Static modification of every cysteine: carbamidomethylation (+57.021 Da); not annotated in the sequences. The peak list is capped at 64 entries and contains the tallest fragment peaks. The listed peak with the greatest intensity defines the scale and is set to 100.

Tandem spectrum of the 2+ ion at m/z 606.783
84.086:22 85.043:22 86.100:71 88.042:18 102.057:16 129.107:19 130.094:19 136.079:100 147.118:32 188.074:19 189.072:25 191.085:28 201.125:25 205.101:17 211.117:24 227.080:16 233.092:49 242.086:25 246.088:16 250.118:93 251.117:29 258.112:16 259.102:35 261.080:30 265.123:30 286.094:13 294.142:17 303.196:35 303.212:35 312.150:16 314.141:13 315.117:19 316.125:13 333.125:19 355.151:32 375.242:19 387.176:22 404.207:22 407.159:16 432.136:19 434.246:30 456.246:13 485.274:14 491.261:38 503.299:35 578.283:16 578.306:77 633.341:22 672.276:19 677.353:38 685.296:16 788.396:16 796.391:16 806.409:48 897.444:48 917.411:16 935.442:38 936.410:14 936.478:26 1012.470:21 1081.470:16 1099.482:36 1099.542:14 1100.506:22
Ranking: {"NYEEVSGMGVK": "secure"}
Protein match: Cadmium, zinc and cobalt-transporting ATPase (cadA, Q59465); Species: Helicobacter pylori; Order not fixed by the main ion series: N1-Y2, M8-K11
Labelled peaks: immonium E = 102.06 | a2 = 250.12 | int SGMG = 333.13 | b3 = 407.16 | y4 = 434.25 | y5 = 491.26 | y6 = 578.31 | y7 = 677.35 | y8-H2O = 788.40 | y8 = 806.41 | y9 = 935.44 | y10-NH3 = 1081.47

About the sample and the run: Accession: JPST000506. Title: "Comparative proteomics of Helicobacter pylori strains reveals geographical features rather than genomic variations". The sample: organism: Helicobacter pylori. Protease for the digest: trypsin.